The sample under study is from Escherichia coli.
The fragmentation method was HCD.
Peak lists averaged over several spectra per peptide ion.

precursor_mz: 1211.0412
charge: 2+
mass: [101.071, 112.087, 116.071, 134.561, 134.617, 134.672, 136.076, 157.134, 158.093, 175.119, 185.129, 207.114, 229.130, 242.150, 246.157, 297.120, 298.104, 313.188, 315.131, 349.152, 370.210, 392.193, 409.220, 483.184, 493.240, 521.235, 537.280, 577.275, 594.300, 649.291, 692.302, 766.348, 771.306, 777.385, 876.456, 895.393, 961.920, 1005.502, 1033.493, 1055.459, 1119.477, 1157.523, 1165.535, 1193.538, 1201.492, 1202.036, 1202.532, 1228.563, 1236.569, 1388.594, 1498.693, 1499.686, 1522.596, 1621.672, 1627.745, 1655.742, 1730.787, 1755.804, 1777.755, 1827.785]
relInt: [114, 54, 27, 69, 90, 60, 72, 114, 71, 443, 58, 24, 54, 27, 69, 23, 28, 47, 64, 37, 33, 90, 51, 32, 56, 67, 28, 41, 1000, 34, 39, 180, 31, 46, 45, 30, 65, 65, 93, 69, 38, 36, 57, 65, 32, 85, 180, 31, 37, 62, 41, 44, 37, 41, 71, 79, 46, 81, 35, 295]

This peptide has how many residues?
22 residues in total.

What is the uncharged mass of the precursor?
2420.068 Da = 2 × (m/z − 1.00728).

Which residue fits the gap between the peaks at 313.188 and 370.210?
Spacing 57.022 -> glycine (G), residue mass 57.021.

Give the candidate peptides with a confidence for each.
ALQGEQGVVEC[Carbamidomethyl]AYVEGDGQYAR plus a sodium ion in place of a proton (+21.982 Da), site not determined 0.99

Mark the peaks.
y5 (594.30), y1 (175.12), b17 (1827.79), p-NH3 2+ (1202.53), y7 (766.35), a2 (157.13), imm. Q (101.07), b10 (1033.49), y3-NH3 (392.19), p-H2O 2+ (1202.04), b15 (1655.74), imm. Y (136.08), y1-NH3 (158.09), a15 (1627.75), y2 (246.16), b5 (521.24), a10 (1005.50), y12 (1388.59), b2 (185.13), a5 (493.24), y2-NH3 (229.13), imm. R-NH3 (112.09), y3 (409.22), b3 (313.19), y5-NH3 (577.28), y6-NH3 (692.30), internal GQY (349.15), y10 (1157.52), b6 (649.29), b4 (370.21), y11 (1228.56), y8 (895.39), y4 (537.28), internal LQ (242.15)

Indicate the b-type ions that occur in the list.
b2, b3, b4, b5, b6, b10, b15 and b17.

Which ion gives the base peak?
m/z 594.300, ion y5, the last 5 residues (GQYAR), charge 1+.